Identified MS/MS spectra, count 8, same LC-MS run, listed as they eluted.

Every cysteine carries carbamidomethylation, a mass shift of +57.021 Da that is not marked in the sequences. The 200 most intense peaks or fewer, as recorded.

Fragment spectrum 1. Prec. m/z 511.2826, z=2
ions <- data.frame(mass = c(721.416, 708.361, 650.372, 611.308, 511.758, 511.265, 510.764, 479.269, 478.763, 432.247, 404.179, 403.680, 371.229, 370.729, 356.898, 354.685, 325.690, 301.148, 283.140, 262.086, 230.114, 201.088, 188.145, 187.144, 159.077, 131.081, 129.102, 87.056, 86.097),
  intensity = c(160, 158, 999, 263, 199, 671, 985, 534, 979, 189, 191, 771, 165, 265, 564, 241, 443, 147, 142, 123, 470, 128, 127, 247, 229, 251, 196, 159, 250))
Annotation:
- y5, 650.372
- y5++, 325.690
- y6, 721.416
- y8++, 432.247
- b2, 159.077
- b3, 230.114
- b4, 301.148
- b4-H2O, 283.140
- a2, 131.081
- imm L/I, 86.097
Peptide call: SAAAAPLHQR (0.90)
Chemical formula: C43H72N16O13
Theoretical neutral mass: 1020.5465 Da
Share of listed intensity explained: 32%
Bond coverage: 4 of 9
From protein: L-seryl-tRNA(Sec) selenium transferase (selA, Q9HV01)

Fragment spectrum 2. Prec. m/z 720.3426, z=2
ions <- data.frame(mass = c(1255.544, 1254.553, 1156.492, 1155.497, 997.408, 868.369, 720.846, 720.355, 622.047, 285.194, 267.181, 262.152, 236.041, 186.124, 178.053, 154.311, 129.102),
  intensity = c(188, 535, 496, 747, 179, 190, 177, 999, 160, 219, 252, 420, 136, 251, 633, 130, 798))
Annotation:
- y2, 262.152
- y7, 868.369
- y8, 997.408
- y10, 1155.497
- y11, 1254.553
- b2, 186.124
- b3, 285.194
- b3-H2O, 267.181
- y10 13C, 1156.492
Peptide call: GKVSAEYQEADSR (0.90)
Chemical formula: C59H94N18O24
Theoretical neutral mass: 1438.6688 Da
Share of listed intensity explained: 51%
Bond coverage: 5 of 12
From protein: Fe(3+)-pyochelin receptor (fptA, P42512)

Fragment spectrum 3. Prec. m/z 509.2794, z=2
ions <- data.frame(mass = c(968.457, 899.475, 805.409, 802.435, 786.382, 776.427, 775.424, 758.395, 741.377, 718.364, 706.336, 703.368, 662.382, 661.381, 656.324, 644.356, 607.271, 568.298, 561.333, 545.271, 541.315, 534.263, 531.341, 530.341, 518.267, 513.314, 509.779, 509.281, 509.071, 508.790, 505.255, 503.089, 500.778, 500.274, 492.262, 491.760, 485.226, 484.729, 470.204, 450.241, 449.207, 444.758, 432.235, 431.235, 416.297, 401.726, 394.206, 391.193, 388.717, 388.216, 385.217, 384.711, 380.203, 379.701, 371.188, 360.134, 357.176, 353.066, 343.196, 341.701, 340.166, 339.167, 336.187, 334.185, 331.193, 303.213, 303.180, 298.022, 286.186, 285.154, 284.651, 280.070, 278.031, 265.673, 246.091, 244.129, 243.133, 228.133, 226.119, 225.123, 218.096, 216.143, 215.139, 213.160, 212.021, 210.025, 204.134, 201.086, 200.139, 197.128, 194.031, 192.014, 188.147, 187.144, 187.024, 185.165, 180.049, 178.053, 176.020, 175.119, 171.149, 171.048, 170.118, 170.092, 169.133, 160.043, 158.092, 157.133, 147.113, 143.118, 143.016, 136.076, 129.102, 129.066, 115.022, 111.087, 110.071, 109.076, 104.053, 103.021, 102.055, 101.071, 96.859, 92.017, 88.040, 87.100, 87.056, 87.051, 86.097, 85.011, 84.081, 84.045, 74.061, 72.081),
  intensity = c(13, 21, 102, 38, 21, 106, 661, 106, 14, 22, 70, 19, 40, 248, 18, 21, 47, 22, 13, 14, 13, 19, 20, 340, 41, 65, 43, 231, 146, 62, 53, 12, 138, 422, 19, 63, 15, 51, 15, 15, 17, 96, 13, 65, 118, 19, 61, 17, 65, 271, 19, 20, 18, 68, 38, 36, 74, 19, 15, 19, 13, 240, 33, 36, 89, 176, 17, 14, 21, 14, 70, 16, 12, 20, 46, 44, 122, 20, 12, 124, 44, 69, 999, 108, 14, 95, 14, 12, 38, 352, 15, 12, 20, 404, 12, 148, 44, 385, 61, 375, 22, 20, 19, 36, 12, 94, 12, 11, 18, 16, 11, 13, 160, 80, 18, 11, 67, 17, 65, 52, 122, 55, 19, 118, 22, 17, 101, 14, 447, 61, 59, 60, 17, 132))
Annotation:
- y1, 175.119
- y2, 303.213
- y3, 416.297
- y4, 530.341
- y4++, 265.673
- y5, 661.381
- y5++, 331.193
- y6, 775.424
- y6++, 388.216
- y7++, 444.758
- b2, 243.133
- b3, 357.176
- y1-NH3, 158.092
- y2-NH3, 286.186
- y4-NH3, 513.314
- y5-NH3, 644.356
- y6-NH3, 758.395
- y6-NH3++, 379.701
- b2-H2O, 225.123
- b3-H2O, 339.167
- b4-H2O, 470.204
- a1, 102.055
- a2, 215.139
- prec-H2O++, 500.274
- prec++, 509.281
- internal-IN-CO, 200.139
- internal-NM-CO, 218.096
- internal-IN, 228.133
- internal-NM, 246.091
- internal-NMN, 360.134
- imm E-H2O, 84.045
- imm K-NH3, 84.081
- imm L/I, 86.097
- imm N, 87.056
- imm M, 104.053
- imm L/I 13C, 87.100
- a2 13C, 216.143
- y6-NH3++ 13C, 380.203
- y6++ 13C, 388.717
- prec-H2O++ 13C, 500.778
- prec++ 13C, 509.779
- y4 13C, 531.341
- y5 13C, 662.382
- y6 13C, 776.427
Peptide call: EINMNIKR (0.99)
Chemical formula: C42H76N14O13S
Theoretical neutral mass: 1016.5437 Da
Share of listed intensity explained: 60%
Bond coverage: 7 of 7
From protein: Small ribosomal subunit protein uS13 (rpsM, Q9HWF7)

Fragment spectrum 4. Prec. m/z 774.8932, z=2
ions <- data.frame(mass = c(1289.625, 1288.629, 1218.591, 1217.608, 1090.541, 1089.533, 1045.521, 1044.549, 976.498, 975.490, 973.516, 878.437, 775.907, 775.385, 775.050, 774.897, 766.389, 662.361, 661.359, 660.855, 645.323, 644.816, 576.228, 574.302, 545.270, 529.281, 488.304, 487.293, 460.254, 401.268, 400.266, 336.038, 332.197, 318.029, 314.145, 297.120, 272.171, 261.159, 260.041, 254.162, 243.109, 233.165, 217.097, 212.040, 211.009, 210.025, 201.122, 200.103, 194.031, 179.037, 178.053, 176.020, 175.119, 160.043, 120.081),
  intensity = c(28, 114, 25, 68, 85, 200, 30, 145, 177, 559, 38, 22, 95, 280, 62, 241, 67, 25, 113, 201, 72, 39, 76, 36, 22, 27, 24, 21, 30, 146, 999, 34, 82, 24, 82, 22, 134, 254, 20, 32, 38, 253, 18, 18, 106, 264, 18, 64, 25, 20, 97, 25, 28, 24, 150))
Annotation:
- y3, 400.266
- y7, 878.437
- y8, 975.490
- y9, 1089.533
- y9++, 545.270
- y11, 1288.629
- y11++, 644.816
- b2, 261.159
- b3, 332.197
- b4, 460.254
- b5, 574.302
- a2, 233.165
- prec-NH3++, 766.389
- prec++, 774.897
- internal-AQ, 200.103
- internal-QN, 243.109
- internal-PR, 254.162
- internal-AQN, 314.145
- internal-PSEFD, 576.228
- imm F, 120.081
- y3 13C, 401.268
- y8 13C, 976.498
- y9 13C, 1090.541
- y11 13C, 1289.625
Peptide call: FLAQNPSEFDPRK (0.99)
Chemical formula: C70H105N19O21
Theoretical neutral mass: 1547.7732 Da
Share of listed intensity explained: 64%
Bond coverage: 6 of 12
From protein: Fructose-bisphosphate aldolase (fba, Q9I5Y1)

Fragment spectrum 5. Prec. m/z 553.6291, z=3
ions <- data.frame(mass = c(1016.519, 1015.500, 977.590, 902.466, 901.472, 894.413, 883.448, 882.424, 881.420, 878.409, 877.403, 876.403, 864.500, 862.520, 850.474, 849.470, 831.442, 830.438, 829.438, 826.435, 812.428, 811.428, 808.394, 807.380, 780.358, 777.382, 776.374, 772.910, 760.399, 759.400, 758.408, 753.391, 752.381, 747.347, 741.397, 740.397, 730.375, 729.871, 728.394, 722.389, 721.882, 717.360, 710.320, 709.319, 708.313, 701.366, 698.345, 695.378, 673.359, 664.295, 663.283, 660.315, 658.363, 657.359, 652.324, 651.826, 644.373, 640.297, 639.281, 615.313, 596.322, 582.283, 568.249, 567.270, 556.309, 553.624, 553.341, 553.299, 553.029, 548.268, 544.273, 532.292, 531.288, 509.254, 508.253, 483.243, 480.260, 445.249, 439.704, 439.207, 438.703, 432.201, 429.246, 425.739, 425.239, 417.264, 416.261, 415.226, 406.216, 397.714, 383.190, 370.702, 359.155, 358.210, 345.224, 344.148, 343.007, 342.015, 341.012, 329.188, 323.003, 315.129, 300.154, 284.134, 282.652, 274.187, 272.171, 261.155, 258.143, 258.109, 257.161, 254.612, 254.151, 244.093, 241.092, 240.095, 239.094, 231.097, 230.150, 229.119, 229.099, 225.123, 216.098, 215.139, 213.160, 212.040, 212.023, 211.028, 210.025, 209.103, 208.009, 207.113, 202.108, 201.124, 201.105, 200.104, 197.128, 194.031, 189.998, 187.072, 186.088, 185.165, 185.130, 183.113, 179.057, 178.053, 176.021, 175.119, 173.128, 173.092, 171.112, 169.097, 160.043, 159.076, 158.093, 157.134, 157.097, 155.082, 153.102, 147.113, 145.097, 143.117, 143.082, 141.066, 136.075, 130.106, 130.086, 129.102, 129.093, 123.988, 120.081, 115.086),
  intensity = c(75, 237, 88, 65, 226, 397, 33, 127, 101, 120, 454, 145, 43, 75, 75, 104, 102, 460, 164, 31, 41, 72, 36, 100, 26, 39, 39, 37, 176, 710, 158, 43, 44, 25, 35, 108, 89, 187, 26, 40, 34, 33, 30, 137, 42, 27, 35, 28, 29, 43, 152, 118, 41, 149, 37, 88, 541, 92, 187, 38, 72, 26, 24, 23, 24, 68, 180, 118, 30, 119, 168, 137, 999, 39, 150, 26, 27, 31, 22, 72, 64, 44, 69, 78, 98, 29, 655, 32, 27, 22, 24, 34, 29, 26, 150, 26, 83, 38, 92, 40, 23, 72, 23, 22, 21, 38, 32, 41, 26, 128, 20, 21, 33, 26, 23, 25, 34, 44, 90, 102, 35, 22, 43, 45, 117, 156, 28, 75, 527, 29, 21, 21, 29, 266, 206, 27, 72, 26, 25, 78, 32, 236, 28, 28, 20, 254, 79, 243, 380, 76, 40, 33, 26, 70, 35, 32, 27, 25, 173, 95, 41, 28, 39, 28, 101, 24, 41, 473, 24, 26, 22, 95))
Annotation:
- y1, 175.119
- y2, 274.187
- y3, 345.224
- y4, 416.261
- y5, 531.288
- y6, 644.373
- y7, 759.400
- y8, 830.438
- y9, 901.472
- b2, 230.150
- b3, 358.210
- b4, 429.246
- b5, 544.273
- b6, 657.359
- b7, 758.408
- b8, 829.438
- b8++, 415.226
- b10, 1015.500
- b10++, 508.253
- y1-NH3, 158.093
- y2-NH3, 257.161
- b7-H2O, 740.397
- b7-H2O++, 370.702
- b8-H2O, 811.428
- b8-H2O++, 406.216
- b9-NH3, 883.448
- internal-AA-CO, 115.086
- internal-AA, 143.082
- internal-AV-CO, 143.117
- internal-TA-CO, 145.097
- internal-TA-H2O, 155.082
- internal-AD-CO, 159.076
- internal-AV, 171.112
- internal-TA, 173.092
- internal-AD, 187.072
- internal-LT-H2O, 197.128
- internal-QA, 200.104
- internal-DL-CO, 201.124
- internal-LT, 215.139
- internal-DL, 229.119
- internal-AAD, 258.109
- internal-ADL, 300.154
- internal-QAD, 315.129
- internal-DLD, 344.148
- internal-TAAD, 359.155
- y4 13C, 417.264
- y5 13C, 532.292
- b6 13C, 658.363
- b7-H2O 13C, 741.397
- y7 13C, 760.399
- b8-H2O 13C, 812.428
- y8 13C, 831.442
Peptide call: TKQADLTAADLDAAVR (0.99)
Chemical formula: C69H119N21O26
Theoretical neutral mass: 1657.8635 Da
Share of listed intensity explained: 45%
Bond coverage: 14 of 15
From protein: Large ribosomal subunit protein uL11 (rplK, Q9HWC5)

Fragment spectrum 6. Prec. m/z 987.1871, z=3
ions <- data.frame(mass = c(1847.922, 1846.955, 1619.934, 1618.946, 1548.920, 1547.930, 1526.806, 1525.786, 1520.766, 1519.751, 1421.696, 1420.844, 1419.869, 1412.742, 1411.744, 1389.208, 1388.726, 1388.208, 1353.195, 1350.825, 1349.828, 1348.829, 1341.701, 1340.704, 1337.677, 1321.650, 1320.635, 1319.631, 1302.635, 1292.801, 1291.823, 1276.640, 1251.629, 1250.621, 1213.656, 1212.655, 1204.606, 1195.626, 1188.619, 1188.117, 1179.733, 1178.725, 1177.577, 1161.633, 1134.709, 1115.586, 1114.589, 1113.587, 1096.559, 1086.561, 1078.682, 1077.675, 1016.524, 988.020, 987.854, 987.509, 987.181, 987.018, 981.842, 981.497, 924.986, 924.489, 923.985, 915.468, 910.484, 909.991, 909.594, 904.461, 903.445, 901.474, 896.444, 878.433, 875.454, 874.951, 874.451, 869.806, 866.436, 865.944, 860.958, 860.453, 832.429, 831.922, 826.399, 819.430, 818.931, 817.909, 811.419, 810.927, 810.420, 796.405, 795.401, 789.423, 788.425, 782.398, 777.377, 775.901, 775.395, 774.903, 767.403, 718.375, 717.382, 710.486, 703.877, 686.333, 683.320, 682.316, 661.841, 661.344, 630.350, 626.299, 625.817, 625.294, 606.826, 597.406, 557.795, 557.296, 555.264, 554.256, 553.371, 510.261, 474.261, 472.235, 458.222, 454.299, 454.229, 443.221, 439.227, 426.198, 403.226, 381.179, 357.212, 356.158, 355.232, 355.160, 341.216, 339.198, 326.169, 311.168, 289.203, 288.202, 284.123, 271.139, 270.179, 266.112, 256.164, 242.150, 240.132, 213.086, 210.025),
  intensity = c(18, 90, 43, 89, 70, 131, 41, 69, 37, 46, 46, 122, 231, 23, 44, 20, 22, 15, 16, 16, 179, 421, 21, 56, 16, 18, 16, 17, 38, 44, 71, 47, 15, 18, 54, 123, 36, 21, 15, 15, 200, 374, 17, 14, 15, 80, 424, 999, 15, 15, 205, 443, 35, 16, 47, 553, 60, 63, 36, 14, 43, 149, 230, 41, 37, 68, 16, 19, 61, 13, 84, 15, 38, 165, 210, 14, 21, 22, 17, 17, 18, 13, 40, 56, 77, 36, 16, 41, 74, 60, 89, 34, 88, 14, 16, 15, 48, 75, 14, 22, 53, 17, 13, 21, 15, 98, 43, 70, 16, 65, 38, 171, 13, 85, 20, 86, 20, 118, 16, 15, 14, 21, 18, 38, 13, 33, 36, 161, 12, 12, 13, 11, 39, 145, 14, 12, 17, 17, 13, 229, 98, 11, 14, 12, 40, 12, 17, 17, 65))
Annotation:
- y2, 288.202
- y3, 403.226
- y4, 474.261
- y6, 630.350
- y7, 717.382
- y8, 788.425
- y9, 903.445
- y10, 1016.524
- y12, 1212.655
- y12++, 606.826
- y13, 1340.704
- y14, 1411.744
- y15, 1525.786
- y27++, 1388.208
- b3, 256.164
- b4, 357.212
- b5, 472.235
- b7, 686.333
- b11, 1113.587
- b11++, 557.296
- b12, 1250.621
- b12++, 625.817
- b13, 1321.650
- b13++, 661.344
- b15++, 774.903
- b16++, 810.420
- b17++, 874.451
- b18, 1846.955
- b18++, 923.985
- b21++, 1086.561
- y9-H2O++, 443.221
- y12-NH3, 1195.626
- b4-H2O, 339.198
- b5-H2O, 454.229
- b11-NH3, 1096.559
- b17-NH3++, 865.944
- b18-NH3++, 915.468
- prec-NH3+++, 981.497
- prec+++, 987.181
- internal-PLD, 326.169
- internal-DVDK, 458.222
- y2 13C, 289.203
- b11++ 13C, 557.795
- b13++ 13C, 661.841
- y8 13C, 789.423
- b16++ 13C, 810.927
- b17++ 13C, 874.951
- b17++ 13C2, 875.454
- b18++ 13C, 924.489
- b18++ 13C2, 924.986
- b11 13C, 1114.589
- b11 13C2, 1115.586
- y12 13C, 1213.656
- b12 13C, 1251.629
- y13 13C, 1341.701
- y14 13C, 1412.742
Peptide call: IAATDVDKEGLHALNAQVPLDASGVADLR (0.99)
Chemical formula: C127H211N37O44
Theoretical neutral mass: 2958.5411 Da
Share of listed intensity explained: 41%
Bond coverage: 21 of 28
From protein: Probable short-chain dehydrogenase (PA5521, Q9HT52)
Likely interfering peptide: DPAAAQAGITPAAQLPVLLR [z=2] - b2 213.086, b3 284.123, b4 355.160, b5 426.198, b6 554.256, y5 597.406, b7 625.294, y6 710.486, b10 896.444, y10 1077.675, y11 1178.725, y13 1348.829, y16 1618.946

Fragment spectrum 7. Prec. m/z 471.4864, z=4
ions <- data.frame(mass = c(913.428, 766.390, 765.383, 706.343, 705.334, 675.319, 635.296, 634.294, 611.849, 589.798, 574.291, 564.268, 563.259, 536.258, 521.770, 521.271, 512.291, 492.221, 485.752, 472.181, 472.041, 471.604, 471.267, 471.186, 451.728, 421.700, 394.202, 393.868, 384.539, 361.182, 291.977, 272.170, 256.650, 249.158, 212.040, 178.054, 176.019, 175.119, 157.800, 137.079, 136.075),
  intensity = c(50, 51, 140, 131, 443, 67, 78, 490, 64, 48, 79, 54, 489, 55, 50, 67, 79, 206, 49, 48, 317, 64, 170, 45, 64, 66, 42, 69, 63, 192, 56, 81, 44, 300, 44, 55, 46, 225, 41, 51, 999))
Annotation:
- y1, 175.119
- y3, 361.182
- y4, 492.221
- y5, 563.259
- y6, 634.294
- y7, 705.334
- y8++, 421.700
- y9, 913.428
- y13++, 675.319
- y15+++, 536.258
- b8++, 485.752
- b9++, 521.271
- b10++, 589.798
- a2, 249.158
- imm Y, 136.075
- imm Y 13C, 137.079
- b9++ 13C, 521.770
- y6 13C, 635.296
- y7 13C, 706.343
Peptide call: YLKEHDLAAHAAAMGER (0.99)
Chemical formula: C81H127N25O25S
Theoretical neutral mass: 1881.9156 Da
Share of listed intensity explained: 70%
Bond coverage: 10 of 16
From protein: L-2,4-diaminobutyrate:2-ketoglutarate 4-aminotransferase, PvdH (pvdH, Q9I168)

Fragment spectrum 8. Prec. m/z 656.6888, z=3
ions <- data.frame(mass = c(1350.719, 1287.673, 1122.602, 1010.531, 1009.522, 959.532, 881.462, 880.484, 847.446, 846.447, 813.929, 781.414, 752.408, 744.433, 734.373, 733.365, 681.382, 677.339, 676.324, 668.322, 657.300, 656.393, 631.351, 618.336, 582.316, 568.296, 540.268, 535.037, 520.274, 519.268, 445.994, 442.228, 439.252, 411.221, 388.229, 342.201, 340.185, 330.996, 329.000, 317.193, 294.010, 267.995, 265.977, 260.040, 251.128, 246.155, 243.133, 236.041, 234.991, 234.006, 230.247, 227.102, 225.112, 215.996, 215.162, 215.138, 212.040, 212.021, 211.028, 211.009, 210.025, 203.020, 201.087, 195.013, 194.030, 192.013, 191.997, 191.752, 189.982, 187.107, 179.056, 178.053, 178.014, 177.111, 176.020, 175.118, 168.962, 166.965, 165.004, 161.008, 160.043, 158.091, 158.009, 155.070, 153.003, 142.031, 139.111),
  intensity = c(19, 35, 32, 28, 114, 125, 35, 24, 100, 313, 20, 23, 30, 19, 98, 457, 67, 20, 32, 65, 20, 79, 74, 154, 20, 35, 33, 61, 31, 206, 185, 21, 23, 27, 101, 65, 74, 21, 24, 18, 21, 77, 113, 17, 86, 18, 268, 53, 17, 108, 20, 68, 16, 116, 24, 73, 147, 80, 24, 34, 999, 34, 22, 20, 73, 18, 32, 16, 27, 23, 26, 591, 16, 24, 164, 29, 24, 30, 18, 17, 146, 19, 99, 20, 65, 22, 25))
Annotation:
- y1, 175.118
- y2, 246.155
- y3, 317.193
- y4, 388.229
- y5, 519.268
- y6, 618.336
- y7, 733.365
- y8, 846.447
- y9, 959.532
- y12, 1287.673
- y15++, 813.929
- b2, 243.133
- b3, 342.201
- b4, 439.252
- b5, 568.296
- b6, 681.382
- b8, 881.462
- b9, 1009.522
- b10, 1122.602
- b12, 1350.719
- y1-NH3, 158.091
- a2, 215.138
- internal-PEI, 340.185
- internal-PEIA, 411.221
- internal-IAEQ, 442.228
- internal-PEIAE, 540.268
- internal-PEIAEQ, 668.322
- y5 13C, 520.274
- y7 13C, 734.373
- y8 13C, 847.446
- b9 13C, 1010.531
Peptide call: IEVPEIAEQLIDVMAAAR (0.99)
Chemical formula: C86H146N22O28S
Theoretical neutral mass: 1967.0398 Da
Share of listed intensity explained: 39%
Bond coverage: 15 of 17
From protein: Transcription termination/antitermination protein NusA (nusA, Q9HV54)

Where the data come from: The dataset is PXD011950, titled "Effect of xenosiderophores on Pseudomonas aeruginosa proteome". Species sampled: Pseudomonas aeruginosa PAO1. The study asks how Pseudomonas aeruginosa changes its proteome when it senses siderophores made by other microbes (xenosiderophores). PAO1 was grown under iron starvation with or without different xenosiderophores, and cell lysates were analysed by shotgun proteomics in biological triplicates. The sample: strain: PAO1; material: cell lysate; medium: iron-starvation medium. The digestion used trypsin. MS instrument: Q Exactive.